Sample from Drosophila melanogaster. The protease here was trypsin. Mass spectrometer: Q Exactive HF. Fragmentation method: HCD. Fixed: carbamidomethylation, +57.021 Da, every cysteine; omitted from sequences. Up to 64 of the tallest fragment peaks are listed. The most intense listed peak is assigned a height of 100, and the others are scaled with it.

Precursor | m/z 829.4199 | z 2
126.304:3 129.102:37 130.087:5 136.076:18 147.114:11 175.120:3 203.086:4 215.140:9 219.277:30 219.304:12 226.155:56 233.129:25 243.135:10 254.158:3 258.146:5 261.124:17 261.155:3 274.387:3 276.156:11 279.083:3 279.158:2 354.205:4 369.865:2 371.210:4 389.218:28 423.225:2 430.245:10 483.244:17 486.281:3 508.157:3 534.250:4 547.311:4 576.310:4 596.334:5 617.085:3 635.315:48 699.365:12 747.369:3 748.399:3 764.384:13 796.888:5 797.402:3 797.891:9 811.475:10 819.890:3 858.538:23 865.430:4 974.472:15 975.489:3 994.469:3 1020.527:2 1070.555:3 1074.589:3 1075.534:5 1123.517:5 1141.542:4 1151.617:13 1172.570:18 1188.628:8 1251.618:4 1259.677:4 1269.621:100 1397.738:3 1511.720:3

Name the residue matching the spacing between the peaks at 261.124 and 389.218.
With a residue mass of 128.095, lysine (K) matches the gap of 128.094.

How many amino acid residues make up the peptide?
Number of residues: 14.

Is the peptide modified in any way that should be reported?
Nope.

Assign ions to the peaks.
147.114	y1
276.156	y2
534.250	y4
974.472	y8
1075.534	y9
1172.570	y10
1269.621	y11
635.315	y11++
1397.738	y12
699.365	y12++
261.124	b2
389.218	b3
1511.720	b13
129.102	y1-H2O
130.087	y1-NH3
258.146	y2-H2O
1251.618	y11-H2O
371.210	b3-H2O
747.369	b13-H2O++
233.129	a2
215.140	internal LT
226.155	internal PK
243.135	internal EL
136.076	imm. Y

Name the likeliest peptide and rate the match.
YPKPPTPELTEEEK [99%]

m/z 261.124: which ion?
m/z 261.124 is labelled b2, which refers to the first 2 residues (YP), charge 1+.

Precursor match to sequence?
We calculate m/z 829.4196, so the error is +0.3 ppm.

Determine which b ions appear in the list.
b2, b3 and b13.